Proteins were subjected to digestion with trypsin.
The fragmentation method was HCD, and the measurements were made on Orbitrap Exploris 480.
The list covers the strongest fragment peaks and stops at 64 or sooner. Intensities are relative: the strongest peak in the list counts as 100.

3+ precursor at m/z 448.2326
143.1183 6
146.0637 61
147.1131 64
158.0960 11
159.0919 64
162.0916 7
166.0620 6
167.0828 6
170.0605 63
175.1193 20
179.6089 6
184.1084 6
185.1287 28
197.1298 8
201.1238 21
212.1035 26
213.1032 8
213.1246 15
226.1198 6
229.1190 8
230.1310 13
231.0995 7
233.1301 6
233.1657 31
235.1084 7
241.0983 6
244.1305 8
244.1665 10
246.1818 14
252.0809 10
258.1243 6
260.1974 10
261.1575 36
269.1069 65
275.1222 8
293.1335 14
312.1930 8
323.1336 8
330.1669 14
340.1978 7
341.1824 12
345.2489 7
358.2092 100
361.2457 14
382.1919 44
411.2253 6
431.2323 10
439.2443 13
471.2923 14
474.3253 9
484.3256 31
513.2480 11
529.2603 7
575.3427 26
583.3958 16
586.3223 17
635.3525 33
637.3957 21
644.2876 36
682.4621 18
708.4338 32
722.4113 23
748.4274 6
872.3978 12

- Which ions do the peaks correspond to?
  147.1131 → y1
261.1575 → y2
358.2092 → y3
179.6089 → y3^2
471.2923 → y4
586.3223 → y5
269.1069 → b2
382.1919 → b3
529.2603 → b4
644.2876 → b5
872.3978 → b7
244.1305 → y2-17
340.1978 → y3-18
341.1824 → y3-17
513.2480 → internal HLFD

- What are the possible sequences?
  MHLFDIDIPNK [confident, 99%]

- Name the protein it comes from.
  omega-amidase (101736797, A0A8R2ASI7), residues 132 to 142.

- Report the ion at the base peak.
  Peak at m/z 358.2092, assigned y3: the last 3 residues (PNK), charge 1+.

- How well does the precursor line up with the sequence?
  +0.6 ppm, based on a calculated m/z of 448.2323.